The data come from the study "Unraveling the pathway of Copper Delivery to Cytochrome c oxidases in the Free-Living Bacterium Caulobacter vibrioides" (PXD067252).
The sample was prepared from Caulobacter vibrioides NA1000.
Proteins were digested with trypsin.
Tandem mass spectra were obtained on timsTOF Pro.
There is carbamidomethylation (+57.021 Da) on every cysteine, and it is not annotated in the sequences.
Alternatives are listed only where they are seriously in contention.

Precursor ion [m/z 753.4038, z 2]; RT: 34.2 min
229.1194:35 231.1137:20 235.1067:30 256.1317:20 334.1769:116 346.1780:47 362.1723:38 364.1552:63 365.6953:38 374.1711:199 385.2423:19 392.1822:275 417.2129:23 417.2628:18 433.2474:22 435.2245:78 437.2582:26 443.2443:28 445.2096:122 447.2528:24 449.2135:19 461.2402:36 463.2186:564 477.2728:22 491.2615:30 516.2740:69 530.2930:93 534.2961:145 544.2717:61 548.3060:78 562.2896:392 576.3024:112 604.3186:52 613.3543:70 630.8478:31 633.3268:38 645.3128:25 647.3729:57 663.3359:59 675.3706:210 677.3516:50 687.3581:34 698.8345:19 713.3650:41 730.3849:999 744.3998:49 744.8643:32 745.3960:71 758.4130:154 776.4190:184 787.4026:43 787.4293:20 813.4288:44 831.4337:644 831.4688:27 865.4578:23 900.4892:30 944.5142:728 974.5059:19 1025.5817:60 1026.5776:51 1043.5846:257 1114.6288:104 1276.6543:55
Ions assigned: y5 (491.26), y7 +AA (633.33), y8 +P (730.38), y8++ (365.70), y9 +T (831.43), y11 +VL (1043.58), y12 +A (1114.63), b2 +EV (229.12), b3 +Y (392.18), b4 +A (463.22), b5 +V (562.29), b6 +L (675.37), b7 +T (776.42), b9 +PA (944.51), y8-NH3 (713.37), y9-H2O (813.43), y11-H2O (1025.58), b3-H2O (374.17), b4-H2O (445.21), b5-H2O (544.27), b7-H2O (758.41), a4 (435.22), a5 (534.30), a6 (647.37), p-H2O++ (744.40), int. YA (235.11), int. VYA (334.18), int. AVLT (385.24), int. VYAV (433.25), y11-H2O isotope (1026.58)
ID: EVYAVLTPAASAASR (99%)
PTMs: none | Explained intensity: 80% | Protein: Argininosuccinate lyase (argH, Q9A683) | Order taken from the database: E1-V2, S11-R15